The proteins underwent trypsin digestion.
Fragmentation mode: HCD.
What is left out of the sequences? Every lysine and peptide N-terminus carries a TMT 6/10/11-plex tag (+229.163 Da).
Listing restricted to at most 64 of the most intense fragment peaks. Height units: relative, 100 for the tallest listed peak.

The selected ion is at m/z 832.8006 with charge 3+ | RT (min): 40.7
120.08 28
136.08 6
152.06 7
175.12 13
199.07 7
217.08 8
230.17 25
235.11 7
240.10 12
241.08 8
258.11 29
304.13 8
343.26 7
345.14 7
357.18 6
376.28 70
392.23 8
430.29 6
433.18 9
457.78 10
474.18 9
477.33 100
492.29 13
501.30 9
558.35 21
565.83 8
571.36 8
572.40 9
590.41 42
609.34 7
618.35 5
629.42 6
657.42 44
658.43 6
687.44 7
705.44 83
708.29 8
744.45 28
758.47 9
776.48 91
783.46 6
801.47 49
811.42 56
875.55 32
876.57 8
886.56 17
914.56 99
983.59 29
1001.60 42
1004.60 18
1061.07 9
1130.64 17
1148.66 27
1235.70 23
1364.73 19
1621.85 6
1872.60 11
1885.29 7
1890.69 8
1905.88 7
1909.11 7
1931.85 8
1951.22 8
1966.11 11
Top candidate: LSQVSGISFSEQEVADLTK [99%]
Modifications: only the fixed ones | Error: +11.0 ppm | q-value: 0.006 | Precursor neutral mass: 2495.380 Da | Residues whose order the peaks leave open: none
Fragment annotation:
Imm-F: 120.08
internal-SE-H2O: 199.07
internal-SE: 217.08
tag ion: 230.17
internal-SF: 235.11
internal-EQ-H2O: 240.10
internal-EQ: 258.11
b1+: 343.26
internal-SEQ: 345.14
internal-QEV: 357.18
y1+: 376.28
b2+: 430.29
y2+: 477.33
b3+: 558.35
y3-H2O+: 572.40
y3+: 590.41
b4+: 657.42
y4-H2O+: 687.44
y4+: 705.44
b5+: 744.45
y5-H2O+: 758.47
y5+: 776.48
b6-H2O+: 783.46
b6+: 801.47
y6+: 875.55
a7+: 886.56
b7+: 914.56
b8-H2O+: 983.59
b8+: 1001.60
y7+: 1004.60
b9-H2O+: 1130.64
b9+: 1148.66
b10+: 1235.70
b11+: 1364.73
b13+: 1621.85